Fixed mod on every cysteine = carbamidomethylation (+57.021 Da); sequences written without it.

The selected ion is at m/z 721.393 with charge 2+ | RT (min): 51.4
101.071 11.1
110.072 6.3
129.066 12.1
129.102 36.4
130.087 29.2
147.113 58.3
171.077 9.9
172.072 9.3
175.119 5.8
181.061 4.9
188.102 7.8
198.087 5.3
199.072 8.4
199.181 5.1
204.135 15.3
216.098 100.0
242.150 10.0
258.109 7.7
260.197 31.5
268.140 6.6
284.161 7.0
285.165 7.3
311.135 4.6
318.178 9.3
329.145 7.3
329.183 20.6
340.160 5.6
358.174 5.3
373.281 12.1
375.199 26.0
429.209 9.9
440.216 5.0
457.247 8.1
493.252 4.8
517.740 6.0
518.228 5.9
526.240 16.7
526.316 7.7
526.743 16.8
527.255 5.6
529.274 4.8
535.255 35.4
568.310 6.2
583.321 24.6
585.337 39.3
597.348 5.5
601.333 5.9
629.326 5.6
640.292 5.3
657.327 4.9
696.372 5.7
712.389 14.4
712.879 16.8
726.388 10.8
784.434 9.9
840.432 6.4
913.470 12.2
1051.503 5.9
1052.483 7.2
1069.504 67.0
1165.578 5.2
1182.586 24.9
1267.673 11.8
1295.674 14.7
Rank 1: QRLQAENNDLLK
Confidence in the match: 0.99
Elemental formula: C60H104N20O21; Bonds covered: 7 of 11; From protein: Paramyosin (unc-15, P10567); Residues: 205-216; Protein's organism: Caenorhabditis elegans; Measured neutral mass: 1440.771 Da; Order not shown by the fragments: Q1-R2, L3-A5, N8-D9
Interpreted peaks:
* 1069.50 = b9
* 147.11 = y1
* 129.10 = y1-H2O
* 535.26 = b9++
* 260.20 = y2
* 130.09 = y1-NH3
* 1182.59 = b10
* 712.88 = precursor-NH3++
* 526.74 = b9-NH3++
* 1295.67 = b11
* 712.39 = precursor-H2O++
* 373.28 = y3
* 1267.67 = a11
* 101.07 = a1
* 726.39 = b6
* 242.15 = LQ internal
* 285.17 = b2
* 329.15 = QAE internal
* 1052.48 = b9-NH3
* 268.14 = b2-NH3
* 840.43 = b7
* 597.35 = b5
* 311.14 = QAE-H2O internal

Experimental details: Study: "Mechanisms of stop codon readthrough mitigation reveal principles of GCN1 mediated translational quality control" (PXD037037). The study's record names Caenorhabditis elegans and Homo sapiens. Peptides were generated by digestion with trypsin. Instrument: Q Exactive HF (fragmentation by HCD).